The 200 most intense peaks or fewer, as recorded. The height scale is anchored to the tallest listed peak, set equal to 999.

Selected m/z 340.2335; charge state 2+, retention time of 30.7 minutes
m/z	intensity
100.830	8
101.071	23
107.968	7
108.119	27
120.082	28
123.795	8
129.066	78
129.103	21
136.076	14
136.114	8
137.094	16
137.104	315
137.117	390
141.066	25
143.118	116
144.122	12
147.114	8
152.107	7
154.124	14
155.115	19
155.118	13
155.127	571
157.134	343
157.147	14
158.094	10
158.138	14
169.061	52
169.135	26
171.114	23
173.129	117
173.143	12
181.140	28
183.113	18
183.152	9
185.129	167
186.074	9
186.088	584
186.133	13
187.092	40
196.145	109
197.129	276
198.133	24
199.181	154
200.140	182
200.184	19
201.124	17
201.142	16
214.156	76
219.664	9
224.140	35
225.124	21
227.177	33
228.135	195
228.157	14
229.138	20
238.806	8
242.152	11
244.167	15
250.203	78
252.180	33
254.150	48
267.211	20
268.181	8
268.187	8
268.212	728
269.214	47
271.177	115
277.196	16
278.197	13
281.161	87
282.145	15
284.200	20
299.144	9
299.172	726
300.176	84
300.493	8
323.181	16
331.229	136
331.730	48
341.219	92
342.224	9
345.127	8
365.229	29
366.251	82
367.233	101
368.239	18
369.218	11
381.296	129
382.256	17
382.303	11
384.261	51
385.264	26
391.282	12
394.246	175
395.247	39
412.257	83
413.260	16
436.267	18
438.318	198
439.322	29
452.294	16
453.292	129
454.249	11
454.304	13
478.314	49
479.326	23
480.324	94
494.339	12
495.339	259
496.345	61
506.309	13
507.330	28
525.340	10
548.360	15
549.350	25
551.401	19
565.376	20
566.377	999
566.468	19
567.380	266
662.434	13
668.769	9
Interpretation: ALGGLLK(+8)
Confidence: 0.30
Also possible: ALGGILK(+8), probability 0.30; AIGGIIK(+8), probability 0.30
These differ only by I and L, which have the same mass.
Neutral mass: 678.452 Da
Fragment ions for the first candidate: 268.212 y2 | 299.172 b4 | 155.127 y1 | 137.117 y1-H2O | 157.134 a2 | 495.339 y5 | 438.318 y4 | 228.135 int(LGG) | 394.246 b5-H2O | 185.129 b2 | 199.181 int(LL-CO) | 331.229 p-H2O^2 | 381.296 y3 | 143.118 int(LG-CO) | 271.177 a4 | 341.219 int(LGGL) | 281.161 b4-H2O | 300.176 b4 M+1 | 412.257 b5 | 250.203 y2-H2O | 214.156 a3 | 496.345 y5 M+1 | 384.261 a5 | 478.314 y5-NH3 | 331.730 p-H2O^2 M+1 | 269.214 y2 M+1 | 395.247 b5-H2O M+1 | 224.140 b3-H2O | 227.177 int(LL) | 439.322 y4 M+1 | 507.330 b6-H2O | 385.264 a5 M+1 | 171.114 int(LG) | 229.138 int(LGG) M+1 | 284.200 int(GLL) | 200.184 int(LL-CO) M+1 | 413.260 b5 M+1 | 158.138 a2 M+1 | 186.133 b2 M+1 | 144.122 int(LG-CO) M+1 | 382.303 y3 M+1 | 242.152 b3 | 525.340 b6 | 219.664 y4^2 | 342.224 int(LGGL) M+1

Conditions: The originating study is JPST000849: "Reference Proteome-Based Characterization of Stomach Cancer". The sample was taken from Homo sapiens. Sample conditions: strain: MKN-74; material: cells; health: stomach cancer; fraction: fraction 7. Protease: trypsin. Instrument used: Q Exactive. Fragmentation used: HCD.